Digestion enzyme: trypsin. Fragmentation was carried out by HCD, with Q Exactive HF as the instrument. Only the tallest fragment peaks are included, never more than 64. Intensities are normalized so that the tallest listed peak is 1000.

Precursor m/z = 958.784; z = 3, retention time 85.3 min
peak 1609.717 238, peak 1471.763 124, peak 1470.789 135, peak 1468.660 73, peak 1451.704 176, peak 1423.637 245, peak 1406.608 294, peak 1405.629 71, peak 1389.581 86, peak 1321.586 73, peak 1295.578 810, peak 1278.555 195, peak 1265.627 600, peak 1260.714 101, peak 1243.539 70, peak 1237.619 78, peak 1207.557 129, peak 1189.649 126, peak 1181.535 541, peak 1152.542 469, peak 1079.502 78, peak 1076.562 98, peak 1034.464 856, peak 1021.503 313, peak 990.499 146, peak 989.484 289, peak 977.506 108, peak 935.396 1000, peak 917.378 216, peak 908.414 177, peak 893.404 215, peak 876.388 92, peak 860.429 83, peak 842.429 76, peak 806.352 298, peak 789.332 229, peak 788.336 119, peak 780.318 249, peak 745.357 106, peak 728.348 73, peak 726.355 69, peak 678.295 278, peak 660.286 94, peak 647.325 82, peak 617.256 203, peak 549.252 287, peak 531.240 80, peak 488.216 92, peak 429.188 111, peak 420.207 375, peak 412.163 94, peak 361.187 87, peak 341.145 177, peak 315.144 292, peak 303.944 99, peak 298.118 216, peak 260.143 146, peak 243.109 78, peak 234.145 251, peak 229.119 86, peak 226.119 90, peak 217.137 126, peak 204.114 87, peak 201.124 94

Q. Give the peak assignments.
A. 201.124 int(VE-CO); 217.137 a2; 226.119 int(PQ); 229.119 int(VE); 234.145 y2; 243.109 int(QN); 260.143 int(MK); 315.144 int(WQ); 341.145 int(PQD); 361.187 int(NFV); 420.207 y4; 429.188 int(WQN); 488.216 int(PQDF); 531.240 y5-H2O; 549.252 y5; 617.256 int(PQDFE); 660.286 y6-H2O; 678.295 y6; 726.355 b11 2+; 780.318 int(PQDFEY); 788.336 y7-H2O; 789.332 y7-NH3; 806.352 y7; 842.429 b7-H2O; 860.429 b7; 917.378 y8-H2O; 935.396 y8; 989.484 b8; 1034.464 y9; 1152.542 b9; 1181.535 y10; 1265.627 b10; 1278.555 y11-NH3; 1295.578 y11; 1405.629 y12-H2O; 1406.608 y12-NH3; 1423.637 y12; 1451.704 b11; 1609.717 y13

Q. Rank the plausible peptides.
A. IMKPQDFEYIWQNFVEQEEGESK (confidence 99%)

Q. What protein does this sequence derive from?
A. C->U-editing enzyme APOBEC-2 (Apobec2, Q9WV35), residues 178 to 200.

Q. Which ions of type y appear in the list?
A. y2, y4, y5, y6, y7, y8, y9, y10, y11, y12 and y13.

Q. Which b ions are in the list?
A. b7, b8, b9, b10 and b11.

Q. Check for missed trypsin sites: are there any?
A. No missed cleavages.